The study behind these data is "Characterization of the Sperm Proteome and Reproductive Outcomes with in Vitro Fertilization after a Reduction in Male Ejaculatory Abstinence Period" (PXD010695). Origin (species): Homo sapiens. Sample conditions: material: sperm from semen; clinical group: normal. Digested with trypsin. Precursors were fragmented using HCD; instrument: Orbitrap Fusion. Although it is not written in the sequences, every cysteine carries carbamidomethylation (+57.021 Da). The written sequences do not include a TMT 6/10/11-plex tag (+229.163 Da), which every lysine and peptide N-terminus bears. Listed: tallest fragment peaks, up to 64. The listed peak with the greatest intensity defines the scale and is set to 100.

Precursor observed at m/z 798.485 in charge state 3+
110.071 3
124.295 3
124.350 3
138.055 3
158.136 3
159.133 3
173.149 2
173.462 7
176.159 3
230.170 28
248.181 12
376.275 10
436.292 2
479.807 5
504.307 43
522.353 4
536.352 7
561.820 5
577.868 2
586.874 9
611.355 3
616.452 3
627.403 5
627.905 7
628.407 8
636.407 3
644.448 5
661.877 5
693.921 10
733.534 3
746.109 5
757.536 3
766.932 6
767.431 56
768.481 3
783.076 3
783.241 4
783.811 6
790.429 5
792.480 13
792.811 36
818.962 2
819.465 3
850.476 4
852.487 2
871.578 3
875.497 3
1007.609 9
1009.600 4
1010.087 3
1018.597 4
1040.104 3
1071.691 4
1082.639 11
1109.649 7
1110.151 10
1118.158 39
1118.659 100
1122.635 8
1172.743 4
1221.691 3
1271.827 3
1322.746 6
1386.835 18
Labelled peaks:
* 230.17 = intact tag
* 376.28 = y1
* 436.29 = b4^2+
* 479.81 = b5^2+
* 504.31 = y4^2+
* 536.35 = b6^2+
* 561.82 = y5^2+
* 577.87 = b7-H2O^2+
* 586.87 = b7^2+
* 611.36 = y6^2+
* 616.45 = a2
* 627.40 = b8-H2O^2+
* 627.91 = b8-H2O^2+ iso1
* 628.41 = b8-H2O^2+ iso2
* 636.41 = b8^2+
* 644.45 = b2
* 661.88 = y7^2+
* 693.92 = b9^2+
* 733.53 = y2
* 757.54 = b3
* 792.48 = prec-H2O^3+
* 792.81 = prec-NH3^3+
* 818.96 = y10^2+
* 819.47 = y10^2+ iso1
* 871.58 = b4
* 875.50 = y11^2+
* 1007.61 = y4
* 1071.69 = b6
* 1122.64 = y5
* 1172.74 = b7
* 1221.69 = y6
* 1322.75 = y7
* 1386.84 = b9
Candidate: GKINSITVDNCKK
Estimated probability: 99%
Theoretical neutral mass: 2392.4283 Da
Explained intensity: 46%
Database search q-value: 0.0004
Source protein: Adenylyl cyclase-associated protein 1 (CAP1, Q01518)
Residues: 365-377
Protein's organism: Homo sapiens
Observed mass: 2392.433 Da
Order taken from the database: G1-K2, N10-C11